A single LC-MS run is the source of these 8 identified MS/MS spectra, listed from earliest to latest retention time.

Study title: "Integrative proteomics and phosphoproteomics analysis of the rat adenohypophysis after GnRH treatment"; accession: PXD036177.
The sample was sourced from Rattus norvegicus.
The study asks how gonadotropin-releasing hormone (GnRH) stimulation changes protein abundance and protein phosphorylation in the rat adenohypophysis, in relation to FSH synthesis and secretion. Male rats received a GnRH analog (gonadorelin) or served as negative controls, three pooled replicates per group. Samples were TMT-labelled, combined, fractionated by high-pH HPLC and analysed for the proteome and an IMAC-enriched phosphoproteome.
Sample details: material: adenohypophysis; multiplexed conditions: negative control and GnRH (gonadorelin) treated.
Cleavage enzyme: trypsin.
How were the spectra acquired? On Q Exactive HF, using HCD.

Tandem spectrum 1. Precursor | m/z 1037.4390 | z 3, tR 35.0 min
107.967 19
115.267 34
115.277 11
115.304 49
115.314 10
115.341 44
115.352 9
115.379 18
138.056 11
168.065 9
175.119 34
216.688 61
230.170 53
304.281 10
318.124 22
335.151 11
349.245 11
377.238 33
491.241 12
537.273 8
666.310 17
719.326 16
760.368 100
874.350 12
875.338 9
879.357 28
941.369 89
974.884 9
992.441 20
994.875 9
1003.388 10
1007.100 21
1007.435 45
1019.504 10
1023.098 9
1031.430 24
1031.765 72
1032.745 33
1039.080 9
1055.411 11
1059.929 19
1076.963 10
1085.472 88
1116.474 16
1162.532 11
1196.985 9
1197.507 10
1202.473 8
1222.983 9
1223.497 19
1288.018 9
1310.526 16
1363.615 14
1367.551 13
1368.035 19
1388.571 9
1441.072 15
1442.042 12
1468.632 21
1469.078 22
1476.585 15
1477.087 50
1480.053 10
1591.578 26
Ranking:
1. [TMT6plex]-FC[Carbamidomethyl]EC[Carbamidomethyl]DNFNC[Carbamidomethyl]DRSNGLIC[Carbamidomethyl]GGNGVC[Carbamidomethyl]R: 0.99
Annotated peaks:
107.967 19 ?
115.267 34 ?
115.277 11 ?
115.304 49 ?
115.314 10 ?
115.341 44 ?
115.352 9 ?
115.379 18 ?
138.056 11 ?
168.065 9 ?
175.119 34 y1
216.688 61 ?
230.170 53 whole tag
304.281 10 ?
318.124 22 y2-NH3
335.151 11 y2
349.245 11 a1
377.238 33 b1
491.241 12 y4
537.273 8 b2
666.310 17 b3
719.326 16 y7
760.368 100 y14^2
874.350 12 b11^2
875.338 9 ?
879.357 28 y8
941.369 89 b5
974.884 9 b13^2
992.441 20 y9
994.875 9 b14-NH3^2
1003.388 10 b14^2
1007.100 21 ?
1007.435 45 ?
1019.504 10 ?
1023.098 9 ?
1031.430 24 precursor-H2O^3
1031.765 72 precursor-NH3^3
1032.745 33 ?
1039.080 9 ?
1055.411 11 b6
1059.929 19 b15^2
1076.963 10 y19-NH3^2
1085.472 88 y19^2
1116.474 16 b16^2
1162.532 11 y11
1196.985 9 ?
1197.507 10 ?
1202.473 8 b7
1222.983 9 y21^2
1223.497 19 ?
1288.018 9 ?
1310.526 16 b20^2
1363.615 14 y13
1367.551 13 y23^2
1368.035 19 ?
1388.571 9 b22^2
1441.072 15 ?
1442.042 12 ?
1468.632 21 ?
1469.078 22 ?
1476.585 15 ?
1477.087 50 ?
1480.053 10 ?
1591.578 26 b10

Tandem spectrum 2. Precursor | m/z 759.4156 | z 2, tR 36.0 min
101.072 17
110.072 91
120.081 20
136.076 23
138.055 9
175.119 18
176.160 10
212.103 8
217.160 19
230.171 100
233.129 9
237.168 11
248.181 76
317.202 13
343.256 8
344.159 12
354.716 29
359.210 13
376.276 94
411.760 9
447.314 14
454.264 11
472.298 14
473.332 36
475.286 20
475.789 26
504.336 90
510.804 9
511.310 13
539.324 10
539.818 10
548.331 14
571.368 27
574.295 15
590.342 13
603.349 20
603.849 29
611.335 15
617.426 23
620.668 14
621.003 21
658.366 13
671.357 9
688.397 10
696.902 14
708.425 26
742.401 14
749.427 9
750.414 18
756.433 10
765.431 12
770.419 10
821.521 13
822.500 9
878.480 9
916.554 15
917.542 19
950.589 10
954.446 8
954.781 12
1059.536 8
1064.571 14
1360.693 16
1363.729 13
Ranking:
1. [TMT6plex]-SHWEEMLK[TMT6plex]: 0.98
Annotated peaks:
101.072 17 ?
110.072 91 imm H
120.081 20 ?
136.076 23 ?
138.055 9 ?
175.119 18 ?
176.160 10 ?
212.103 8 ?
217.160 19 ?
230.171 100 whole tag
233.129 9 ?
237.168 11 ?
248.181 76 ?
317.202 13 b1
343.256 8 ?
344.159 12 ?
354.716 29 ?
359.210 13 ?
376.276 94 y1
411.760 9 ?
447.314 14 ?
454.264 11 b2
472.298 14 ?
473.332 36 ?
475.286 20 ?
475.789 26 ?
504.336 90 ?
510.804 9 ?
511.310 13 ?
539.324 10 ?
539.818 10 ?
548.331 14 ?
571.368 27 ?
574.295 15 ?
590.342 13 ?
603.349 20 ?
603.849 29 ?
611.335 15 ?
617.426 23 ?
620.668 14 ?
621.003 21 ?
658.366 13 ?
671.357 9 ?
688.397 10 ?
696.902 14 ?
708.425 26 ?
742.401 14 ?
749.427 9 ?
750.414 18 precursor-H2O^2
756.433 10 ?
765.431 12 ?
770.419 10 ?
821.521 13 ?
822.500 9 ?
878.480 9 y5
916.554 15 ?
917.542 19 ?
950.589 10 ?
954.446 8 ?
954.781 12 ?
1059.536 8 ?
1064.571 14 y6
1360.693 16 ?
1363.729 13 ?

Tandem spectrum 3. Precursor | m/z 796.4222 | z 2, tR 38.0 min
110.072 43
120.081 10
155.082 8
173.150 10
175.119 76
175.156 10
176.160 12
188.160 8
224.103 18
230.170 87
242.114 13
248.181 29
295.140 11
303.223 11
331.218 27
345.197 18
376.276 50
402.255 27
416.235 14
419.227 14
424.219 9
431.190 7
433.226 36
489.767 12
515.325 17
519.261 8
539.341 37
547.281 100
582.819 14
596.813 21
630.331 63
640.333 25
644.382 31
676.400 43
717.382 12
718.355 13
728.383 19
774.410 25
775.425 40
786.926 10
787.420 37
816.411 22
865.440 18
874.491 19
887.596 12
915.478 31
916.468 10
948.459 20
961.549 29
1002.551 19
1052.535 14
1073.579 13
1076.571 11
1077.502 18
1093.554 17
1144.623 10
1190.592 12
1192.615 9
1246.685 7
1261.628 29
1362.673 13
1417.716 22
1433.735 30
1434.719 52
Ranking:
1. [TMT6plex]-TALEMVQAAGTDR: 0.99
Annotated peaks:
110.072 43 ?
120.081 10 ?
155.082 8 ?
173.150 10 ?
175.119 76 y1
175.156 10 ?
176.160 12 ?
188.160 8 ?
224.103 18 ?
230.170 87 whole tag
242.114 13 ?
248.181 29 ?
295.140 11 ?
303.223 11 a1
331.218 27 b1
345.197 18 ?
376.276 50 ?
402.255 27 b2
416.235 14 ?
419.227 14 ?
424.219 9 ?
431.190 7 y4-NH3
433.226 36 ?
489.767 12 ?
515.325 17 ?
519.261 8 y5
539.341 37 ?
547.281 100 ?
582.819 14 ?
596.813 21 ?
630.331 63 ?
640.333 25 ?
644.382 31 b4
676.400 43 ?
717.382 12 ?
718.355 13 y7
728.383 19 ?
774.410 25 ?
775.425 40 b5
786.926 10 ?
787.420 37 precursor-H2O^2
816.411 22 ?
865.440 18 ?
874.491 19 b6
887.596 12 ?
915.478 31 ?
916.468 10 ?
948.459 20 y9
961.549 29 ?
1002.551 19 b7
1052.535 14 ?
1073.579 13 b8
1076.571 11 ?
1077.502 18 y10
1093.554 17 ?
1144.623 10 b9
1190.592 12 y11
1192.615 9 ?
1246.685 7 ?
1261.628 29 y12
1362.673 13 ?
1417.716 22 b12
1433.735 30 ?
1434.719 52 ?
Probably mixed in: [TMT6plex]-DAVDWVHYK[TMT6plex], charge 2, m/z 795.94; its peaks: y1 376.276, b2 416.235, y2 539.341, b4 630.331, y3 676.400, b5 816.411, b6 915.478, y5 961.549, b7 1052.535, y6 1076.571, y8 1246.685

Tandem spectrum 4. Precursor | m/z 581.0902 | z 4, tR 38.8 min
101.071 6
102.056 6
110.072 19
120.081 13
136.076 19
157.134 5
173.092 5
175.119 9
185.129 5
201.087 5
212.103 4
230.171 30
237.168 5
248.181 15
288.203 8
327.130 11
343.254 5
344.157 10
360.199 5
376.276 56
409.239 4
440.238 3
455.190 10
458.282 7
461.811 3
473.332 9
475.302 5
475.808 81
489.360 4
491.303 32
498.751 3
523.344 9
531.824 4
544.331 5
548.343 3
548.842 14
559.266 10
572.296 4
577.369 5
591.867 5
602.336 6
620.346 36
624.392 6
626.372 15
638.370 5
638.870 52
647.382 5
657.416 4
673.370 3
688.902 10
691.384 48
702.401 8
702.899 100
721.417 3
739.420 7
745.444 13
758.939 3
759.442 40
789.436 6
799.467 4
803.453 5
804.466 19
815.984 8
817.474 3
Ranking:
1. [TMT6plex]-YSLK[TMT6plex]PNDQILAEDK[TMT6plex]: 0.99
Annotated peaks:
101.071 6 imm Q
102.056 6 imm E
110.072 19 ?
120.081 13 ?
136.076 19 imm Y
157.134 5 internal LA-CO
173.092 5 internal AE-CO
175.119 9 ?
185.129 5 internal LA
201.087 5 internal AE
212.103 4 internal PN
230.171 30 whole tag
237.168 5 ?
248.181 15 ?
288.203 8 ?
327.130 11 internal PND
343.254 5 ?
344.157 10 ?
360.199 5 ?
376.276 56 y1
409.239 4 ?
440.238 3 ?
455.190 10 internal PNDQ
458.282 7 ?
461.811 3 ?
473.332 9 ?
475.302 5 ?
475.808 81 b4^2
489.360 4 ?
491.303 32 y2
498.751 3 ?
523.344 9 ?
531.824 4 ?
544.331 5 ?
548.343 3 ?
548.842 14 ?
559.266 10 ?
572.296 4 ?
577.369 5 ?
591.867 5 ?
602.336 6 y3-H2O
620.346 36 y3
624.392 6 ?
626.372 15 ?
638.370 5 ?
638.870 52 b7^2
647.382 5 ?
657.416 4 ?
673.370 3 y4-H2O
688.902 10 ?
691.384 48 y4
702.401 8 ?
702.899 100 b8^2
721.417 3 ?
739.420 7 ?
745.444 13 ?
758.939 3 ?
759.442 40 b9^2
789.436 6 ?
799.467 4 ?
803.453 5 ?
804.466 19 y5
815.984 8 b10^2
817.474 3 ?
Probably mixed in: [TMT6plex]-DIPAYSQDTFK[TMT6plex], charge 3, m/z 581.65; its peaks: b2 458.282, y2 523.344, y3 624.392, b4 626.372, y4 739.420, b5 789.436

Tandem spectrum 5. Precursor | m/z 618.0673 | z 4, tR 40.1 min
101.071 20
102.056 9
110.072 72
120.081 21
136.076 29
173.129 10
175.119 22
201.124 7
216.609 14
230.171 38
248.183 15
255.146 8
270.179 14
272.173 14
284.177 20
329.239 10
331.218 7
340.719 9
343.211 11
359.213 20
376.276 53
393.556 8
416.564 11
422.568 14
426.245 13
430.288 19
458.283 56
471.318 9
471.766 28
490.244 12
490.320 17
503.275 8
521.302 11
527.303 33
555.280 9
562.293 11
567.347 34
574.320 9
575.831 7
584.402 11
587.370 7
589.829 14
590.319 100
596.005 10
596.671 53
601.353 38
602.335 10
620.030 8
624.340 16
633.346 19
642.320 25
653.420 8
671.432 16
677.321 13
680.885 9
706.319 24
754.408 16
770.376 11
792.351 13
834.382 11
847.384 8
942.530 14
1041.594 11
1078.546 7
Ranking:
1. [TMT6plex]-VTHLFDVHSLEQQSEM[Oxidation]APR: 0.99
Annotated peaks:
101.071 20 imm Q
102.056 9 imm E
110.072 72 imm H
120.081 21 imm F
136.076 29 ?
173.129 10 ?
175.119 22 y1
201.124 7 ?
216.609 14 ?
230.171 38 whole tag
248.183 15 ?
255.146 8 y2-NH3
270.179 14 ?
272.173 14 y2
284.177 20 b3^2
329.239 10 b1
331.218 7 ?
340.719 9 b4^2
343.211 11 y3
359.213 20 ?
376.276 53 ?
393.556 8 b8^3
416.564 11 ?
422.568 14 b9^3
426.245 13 y4-CH4SO
430.288 19 b2
458.283 56 ?
471.318 9 ?
471.766 28 b6^2
490.244 12 y4
490.320 17 ?
503.275 8 b11^3
521.302 11 b7^2
527.303 33 ?
555.280 9 ?
562.293 11 ?
567.347 34 b3
574.320 9 ?
575.831 7 ?
584.402 11 ?
587.370 7 ?
589.829 14 b8^2
590.319 100 ?
596.005 10 ?
596.671 53 ?
601.353 38 ?
602.335 10 ?
620.030 8 ?
624.340 16 b9-H2O^2
633.346 19 b9^2
642.320 25 y6-CH4SO
653.420 8 ?
671.432 16 ?
677.321 13 ?
680.885 9 b10-H2O^2
706.319 24 y6
754.408 16 b11^2
770.376 11 y7-CH4SO
792.351 13 ?
834.382 11 y7
847.384 8 ?
942.530 14 b6
1041.594 11 b7
1078.546 7 ?

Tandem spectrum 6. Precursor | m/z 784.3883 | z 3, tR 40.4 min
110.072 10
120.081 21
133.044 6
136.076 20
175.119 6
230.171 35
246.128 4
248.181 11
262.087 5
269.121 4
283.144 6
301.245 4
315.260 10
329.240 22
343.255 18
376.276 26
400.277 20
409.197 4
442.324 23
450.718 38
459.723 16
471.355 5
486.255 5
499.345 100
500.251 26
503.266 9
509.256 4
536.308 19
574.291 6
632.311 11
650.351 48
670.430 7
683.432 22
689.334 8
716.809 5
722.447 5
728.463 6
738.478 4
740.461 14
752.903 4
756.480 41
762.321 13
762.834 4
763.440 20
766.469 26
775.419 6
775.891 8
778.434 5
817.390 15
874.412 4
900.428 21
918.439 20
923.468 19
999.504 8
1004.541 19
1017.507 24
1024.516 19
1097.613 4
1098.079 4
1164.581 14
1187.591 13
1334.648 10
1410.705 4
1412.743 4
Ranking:
1. [TMT6plex]-SADEGQTVFYTC[Carbamidomethyl]INC[Carbamidomethyl]K[TMT6plex]: 0.99
Annotated peaks:
110.072 10 ?
120.081 21 imm F
133.044 6 imm C(cam)
136.076 20 imm Y
175.119 6 ?
230.171 35 whole tag
246.128 4 ?
248.181 11 ?
262.087 5 ?
269.121 4 ?
283.144 6 ?
301.245 4 ?
315.260 10 ?
329.240 22 ?
343.255 18 ?
376.276 26 y1
400.277 20 ?
409.197 4 ?
442.324 23 ?
450.718 38 ?
459.723 16 ?
471.355 5 ?
486.255 5 ?
499.345 100 ?
500.251 26 ?
503.266 9 b3
509.256 4 ?
536.308 19 y2
574.291 6 ?
632.311 11 b4
650.351 48 y3
670.430 7 ?
683.432 22 ?
689.334 8 b5
716.809 5 ?
722.447 5 ?
728.463 6 ?
738.478 4 ?
740.461 14 ?
752.903 4 ?
756.480 41 ?
762.321 13 ?
762.834 4 ?
763.440 20 y4
766.469 26 ?
775.419 6 ?
775.891 8 ?
778.434 5 ?
817.390 15 b6
874.412 4 ?
900.428 21 b7-H2O
918.439 20 b7
923.468 19 y5
999.504 8 b8-H2O
1004.541 19 ?
1017.507 24 b8
1024.516 19 y6
1097.613 4 ?
1098.079 4 ?
1164.581 14 b9
1187.591 13 ?
1334.648 10 y8
1410.705 4 ?
1412.743 4 ?

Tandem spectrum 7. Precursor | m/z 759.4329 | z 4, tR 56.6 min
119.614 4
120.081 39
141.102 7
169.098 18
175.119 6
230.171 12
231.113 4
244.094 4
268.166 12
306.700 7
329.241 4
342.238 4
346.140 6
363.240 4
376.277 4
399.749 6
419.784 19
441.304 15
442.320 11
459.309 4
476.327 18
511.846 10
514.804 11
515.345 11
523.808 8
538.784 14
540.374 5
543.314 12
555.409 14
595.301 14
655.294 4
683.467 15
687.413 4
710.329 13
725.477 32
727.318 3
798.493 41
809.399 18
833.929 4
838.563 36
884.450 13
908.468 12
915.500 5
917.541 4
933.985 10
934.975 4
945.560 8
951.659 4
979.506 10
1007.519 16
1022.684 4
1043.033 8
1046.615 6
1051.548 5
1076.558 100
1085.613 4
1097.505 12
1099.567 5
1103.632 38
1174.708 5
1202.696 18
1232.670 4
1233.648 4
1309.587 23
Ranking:
1. [TMT6plex]-TLAPLLLAFVTK[TMT6plex]PNGALESC[Carbamidomethyl]SFAR: 0.90
Annotated peaks:
119.614 4 ?
120.081 39 imm F
141.102 7 ?
169.098 18 ?
175.119 6 y1
230.171 12 whole tag
231.113 4 ?
244.094 4 ?
268.166 12 ?
306.700 7 ?
329.241 4 ?
342.238 4 ?
346.140 6 ?
363.240 4 ?
376.277 4 ?
399.749 6 ?
419.784 19 ?
441.304 15 ?
442.320 11 ?
459.309 4 ?
476.327 18 ?
511.846 10 ?
514.804 11 ?
515.345 11 b3
523.808 8 ?
538.784 14 ?
540.374 5 ?
543.314 12 ?
555.409 14 ?
595.301 14 ?
655.294 4 ?
683.467 15 ?
687.413 4 ?
710.329 13 ?
725.477 32 b5
727.318 3 y6
798.493 41 ?
809.399 18 ?
833.929 4 ?
838.563 36 b6
884.450 13 ?
908.468 12 ?
915.500 5 ?
917.541 4 ?
933.985 10 ?
934.975 4 ?
945.560 8 ?
951.659 4 b7
979.506 10 ?
1007.519 16 ?
1022.684 4 b8
1043.033 8 ?
1046.615 6 ?
1051.548 5 ?
1076.558 100 ?
1085.613 4 ?
1097.505 12 y10
1099.567 5 ?
1103.632 38 ?
1174.708 5 ?
1202.696 18 ?
1232.670 4 ?
1233.648 4 ?
1309.587 23 ?
Probably mixed in: [TMT6plex]-VILQDFTGVPAVVDFAAMR, charge 3, m/z 760.09; its peaks: b3 555.409, y5 595.301, b4 683.467, y6 710.329, b5 798.493, y7 809.399, y8 908.468, b6 945.560, y9 979.506, b7 1046.615, y10 1076.558, b8 1103.632, b9 1202.696

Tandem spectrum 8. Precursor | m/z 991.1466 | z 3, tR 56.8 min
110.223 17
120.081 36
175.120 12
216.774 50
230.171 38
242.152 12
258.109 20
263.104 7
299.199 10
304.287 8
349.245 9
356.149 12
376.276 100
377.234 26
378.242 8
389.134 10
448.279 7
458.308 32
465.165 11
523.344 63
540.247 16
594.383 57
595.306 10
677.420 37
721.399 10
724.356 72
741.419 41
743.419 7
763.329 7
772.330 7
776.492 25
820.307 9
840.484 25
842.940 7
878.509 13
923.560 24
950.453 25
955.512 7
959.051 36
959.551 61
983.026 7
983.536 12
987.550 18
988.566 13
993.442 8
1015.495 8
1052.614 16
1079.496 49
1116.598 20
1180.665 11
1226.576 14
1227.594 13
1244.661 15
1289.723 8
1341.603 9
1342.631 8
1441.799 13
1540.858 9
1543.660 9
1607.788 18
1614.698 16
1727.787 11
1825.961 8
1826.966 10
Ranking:
1. [TMT6plex]-FAM[Oxidation]EPEEFDSDALQEFVM[Oxidation]AFK[TMT6plex]: 0.99
Annotated peaks:
110.223 17 ?
120.081 36 imm F
175.120 12 ?
216.774 50 ?
230.171 38 whole tag
242.152 12 internal LQ
258.109 20 internal QE
263.104 7 internal FD
299.199 10 ?
304.287 8 ?
349.245 9 a1
356.149 12 internal EPE
376.276 100 y1
377.234 26 b1
378.242 8 ?
389.134 10 internal DSDA
448.279 7 b2
458.308 32 ?
465.165 11 internal FDSD
523.344 63 y2
540.247 16 ?
594.383 57 y3
595.306 10 b3
677.420 37 y4-CH4SO
721.399 10 ?
724.356 72 b4
741.419 41 y4
743.419 7 ?
763.329 7 ?
772.330 7 ?
776.492 25 y5-CH4SO
820.307 9 ?
840.484 25 y5
842.940 7 ?
878.509 13 ?
923.560 24 y6-CH4SO
950.453 25 b6
955.512 7 ?
959.051 36 ?
959.551 61 ?
983.026 7 ?
983.536 12 ?
987.550 18 y6
988.566 13 ?
993.442 8 ?
1015.495 8 b7-CH4SO
1052.614 16 ?
1079.496 49 b7
1116.598 20 y7
1180.665 11 y8-CH4SO
1226.576 14 b8
1227.594 13 ?
1244.661 15 y8
1289.723 8 ?
1341.603 9 b9
1342.631 8 ?
1441.799 13 ?
1540.858 9 ?
1543.660 9 b11
1607.788 18 ?
1614.698 16 b12
1727.787 11 b13
1825.961 8 ?
1826.966 10 ?